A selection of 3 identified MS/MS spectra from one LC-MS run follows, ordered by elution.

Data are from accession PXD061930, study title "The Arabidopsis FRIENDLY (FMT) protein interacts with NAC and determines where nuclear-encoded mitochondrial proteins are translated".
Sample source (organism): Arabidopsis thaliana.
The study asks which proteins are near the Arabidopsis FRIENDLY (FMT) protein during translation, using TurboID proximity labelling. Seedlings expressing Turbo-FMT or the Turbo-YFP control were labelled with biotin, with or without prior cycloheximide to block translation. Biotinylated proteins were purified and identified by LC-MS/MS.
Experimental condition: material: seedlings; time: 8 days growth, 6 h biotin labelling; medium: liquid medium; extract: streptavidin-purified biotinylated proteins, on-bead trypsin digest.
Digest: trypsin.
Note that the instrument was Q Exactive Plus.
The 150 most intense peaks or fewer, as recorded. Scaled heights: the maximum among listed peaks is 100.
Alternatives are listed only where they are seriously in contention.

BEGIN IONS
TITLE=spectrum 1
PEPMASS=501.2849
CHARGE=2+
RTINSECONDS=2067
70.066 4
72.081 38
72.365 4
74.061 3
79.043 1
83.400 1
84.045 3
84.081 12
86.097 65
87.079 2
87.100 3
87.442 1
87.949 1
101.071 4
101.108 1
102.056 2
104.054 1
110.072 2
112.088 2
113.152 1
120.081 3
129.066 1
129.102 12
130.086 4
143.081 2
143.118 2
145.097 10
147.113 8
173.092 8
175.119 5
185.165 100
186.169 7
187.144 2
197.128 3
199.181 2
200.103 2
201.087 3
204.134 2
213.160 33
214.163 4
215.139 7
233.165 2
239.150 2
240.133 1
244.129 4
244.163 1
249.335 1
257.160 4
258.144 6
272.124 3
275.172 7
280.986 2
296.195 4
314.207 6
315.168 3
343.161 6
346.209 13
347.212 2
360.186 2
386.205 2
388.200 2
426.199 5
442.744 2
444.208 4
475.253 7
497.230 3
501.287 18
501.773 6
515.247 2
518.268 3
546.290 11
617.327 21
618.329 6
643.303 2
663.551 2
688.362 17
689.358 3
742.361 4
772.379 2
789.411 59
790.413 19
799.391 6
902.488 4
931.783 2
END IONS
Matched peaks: 72.081 immonium V, 74.061 immonium T, 84.045 immonium E-H2O, 84.081 immonium K-NH3, 86.097 immonium L/I, 87.100 immonium L/I+i, 101.071 immonium Q, 101.108 immonium K, 102.056 immonium E, 129.102 y1-H2O, 130.086 y1-NH3, 143.081 internal AA, 145.097 internal TA-CO, 147.113 y1, 173.092 internal TA, 185.165 a2, 186.169 a2+i, 187.144 internal IT-CO, 197.128 internal IT-H2O, 200.103 internal AQ, 201.087 internal AE, 213.160 b2, 214.163 b2+i, 215.139 internal IT, 244.129 internal TAA, 257.160 y2-H2O, 258.144 y2-NH3, 272.124 internal AAE, 275.172 y2, 296.195 b3-H2O, 314.207 b3, 315.168 internal TAAA, 343.161 internal AAAE, 346.209 y3, 347.212 y3+i, 386.205 y8-H2O^2, 442.744 y9-H2O^2, 475.253 y4, 501.287 precursor^2, 546.290 y5, 617.327 y6, 618.329 y6+i, 688.362 y7, 772.379 y8-NH3, 789.411 y8, 790.413 y8+i, 902.488 y9
Best hit: VITAAAEAQK (prob. 0.99)
Calculated mass: 1000.5553 Da
Bonds covered: 9 of 9
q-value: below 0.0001
Precursor neutral mass: 1000.555 Da

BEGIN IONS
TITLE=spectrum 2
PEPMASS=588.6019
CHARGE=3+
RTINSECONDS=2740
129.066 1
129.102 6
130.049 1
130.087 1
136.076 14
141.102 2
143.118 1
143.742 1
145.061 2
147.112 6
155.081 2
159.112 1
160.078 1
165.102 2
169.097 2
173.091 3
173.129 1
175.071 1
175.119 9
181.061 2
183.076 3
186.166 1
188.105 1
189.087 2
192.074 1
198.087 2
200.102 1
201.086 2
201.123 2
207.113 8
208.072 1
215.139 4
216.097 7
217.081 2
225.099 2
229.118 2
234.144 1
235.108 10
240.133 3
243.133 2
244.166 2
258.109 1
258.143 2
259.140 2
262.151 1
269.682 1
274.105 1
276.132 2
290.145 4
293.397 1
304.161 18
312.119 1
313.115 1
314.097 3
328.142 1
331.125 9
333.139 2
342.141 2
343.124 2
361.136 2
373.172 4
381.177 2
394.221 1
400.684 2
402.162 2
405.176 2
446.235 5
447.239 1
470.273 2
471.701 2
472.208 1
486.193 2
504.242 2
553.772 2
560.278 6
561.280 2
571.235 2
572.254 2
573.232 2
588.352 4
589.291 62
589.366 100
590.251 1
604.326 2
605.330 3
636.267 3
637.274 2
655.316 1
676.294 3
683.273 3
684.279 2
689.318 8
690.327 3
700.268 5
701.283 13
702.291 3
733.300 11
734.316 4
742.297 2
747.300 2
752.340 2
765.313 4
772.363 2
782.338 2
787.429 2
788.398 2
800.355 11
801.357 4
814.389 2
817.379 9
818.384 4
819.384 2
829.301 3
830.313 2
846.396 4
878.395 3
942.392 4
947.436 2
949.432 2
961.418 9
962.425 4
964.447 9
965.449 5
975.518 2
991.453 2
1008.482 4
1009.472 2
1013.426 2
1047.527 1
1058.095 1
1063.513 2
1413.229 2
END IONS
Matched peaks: 175.119 y1, 225.099 b2, 262.151 y2, 342.141 b7-H2O^2, 400.684 b8^2, 405.176 internal FQE, 446.235 y4, 447.239 y4+i, 486.193 b5, 504.242 internal VFQE, 560.278 y5, 561.280 y5+i, 573.232 b6, 683.273 b7-H2O, 684.279 b7-H2O+i, 689.318 y6, 690.327 y6+i, 701.283 b7, 702.291 b7+i, 772.363 a8, 782.338 b8-H2O, 800.355 b8, 801.357 b8+i, 817.379 y7, 818.384 y7+i, 819.384 y7+2i, 947.436 b9, 964.447 y8, 965.449 y8+i, 1063.513 y9
Best hit: HSSSSSQVFQENPSSR (prob. 0.99)
Calculated mass: 1762.7871 Da
Bonds covered: 11 of 15
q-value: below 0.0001
Precursor neutral mass: 1762.784 Da

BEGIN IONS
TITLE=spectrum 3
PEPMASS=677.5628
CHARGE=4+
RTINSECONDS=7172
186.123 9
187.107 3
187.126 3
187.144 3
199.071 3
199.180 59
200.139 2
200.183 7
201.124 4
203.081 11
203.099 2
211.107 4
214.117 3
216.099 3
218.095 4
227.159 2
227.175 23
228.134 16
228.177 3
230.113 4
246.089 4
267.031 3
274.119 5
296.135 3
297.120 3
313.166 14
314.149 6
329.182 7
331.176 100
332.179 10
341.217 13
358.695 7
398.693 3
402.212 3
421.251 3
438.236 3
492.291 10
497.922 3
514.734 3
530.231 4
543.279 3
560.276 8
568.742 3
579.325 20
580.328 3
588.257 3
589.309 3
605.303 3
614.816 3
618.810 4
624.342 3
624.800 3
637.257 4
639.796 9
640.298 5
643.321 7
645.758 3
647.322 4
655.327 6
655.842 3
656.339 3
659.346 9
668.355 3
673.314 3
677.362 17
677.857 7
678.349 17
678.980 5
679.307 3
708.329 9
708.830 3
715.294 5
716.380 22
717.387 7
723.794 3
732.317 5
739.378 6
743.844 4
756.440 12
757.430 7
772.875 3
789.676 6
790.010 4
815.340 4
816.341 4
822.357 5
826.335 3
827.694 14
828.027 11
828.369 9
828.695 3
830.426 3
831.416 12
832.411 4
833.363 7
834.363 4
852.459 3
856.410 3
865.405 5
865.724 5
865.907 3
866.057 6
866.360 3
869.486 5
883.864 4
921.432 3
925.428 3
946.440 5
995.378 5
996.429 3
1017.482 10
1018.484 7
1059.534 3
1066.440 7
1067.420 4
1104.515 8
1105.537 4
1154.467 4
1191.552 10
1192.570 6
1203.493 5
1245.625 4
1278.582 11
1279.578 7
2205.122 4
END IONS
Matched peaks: 199.180 a2, 200.183 a2+i, 227.175 b2, 228.177 b2+i, 296.135 internal AHS, 341.217 b3, 358.695 y6^2, 421.251 y3, 492.291 y4, 579.325 y5, 580.328 y5+i, 639.796 y11^2, 640.298 y11^2+i, 708.329 y12^2, 708.830 y12^2+i, 716.380 y6, 717.387 y6+i, 743.844 y13^2, 789.676 y20^3, 790.010 y20^3+i, 827.694 y21^3, 828.027 y21^3+i, 828.369 y21^3+2i, 831.416 y7, 996.429 b17^2, 1017.482 y8, 1018.484 y8+i, 1104.515 y9, 1191.552 y10, 1278.582 y11, 1279.578 y11+i
Best hit: ILNMSDFRDEAHSSSWDHSAFVR (prob. 0.99)
Calculated mass: 2706.2245 Da
Bonds covered: 13 of 22
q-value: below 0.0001
Precursor neutral mass: 2706.222 Da